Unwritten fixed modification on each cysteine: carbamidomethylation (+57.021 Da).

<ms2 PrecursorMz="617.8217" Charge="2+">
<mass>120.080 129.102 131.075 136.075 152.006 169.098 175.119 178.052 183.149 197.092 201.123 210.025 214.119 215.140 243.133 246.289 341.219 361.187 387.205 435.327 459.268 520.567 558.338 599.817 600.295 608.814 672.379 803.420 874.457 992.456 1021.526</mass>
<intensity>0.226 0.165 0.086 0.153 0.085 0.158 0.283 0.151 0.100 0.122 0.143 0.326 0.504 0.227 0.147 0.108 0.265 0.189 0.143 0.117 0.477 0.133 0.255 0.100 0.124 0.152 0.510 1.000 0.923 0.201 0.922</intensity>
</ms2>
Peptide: VNFAMNVGK[Formyl]AR
How sure: good, 90%
Mods: formylation on K9
Molecular formula: C53H87N17O15S
Theoretical neutral mass: 1233.6288 Da
Backbone bonds with an ion: 7 of 10
Source protein: Pyruvate kinase PKM (PKM, P14618)
Species: Homo sapiens
Order not fixed by the main ion series: V1-N2, G8-A10
Marked peaks: y1 +R = 175.119, y4 +GK[Formyl]A = 459.268, y5 +V = 558.338, y6 +N = 672.379, y7 +M = 803.420, y8 +A = 874.457, y9 +F = 1021.526, b2 +VN = 214.119, b3 +F = 361.187, b2-NH3 = 197.092, p-H2O++ = 608.814, F immonium = 120.080

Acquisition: The sample comes from Homo sapiens. Proteolytic enzyme: trypsin. Measured on Orbitrap Fusion Lumos. Fragment peaks have been charge-reduced to 1+ wherever their charge could be determined.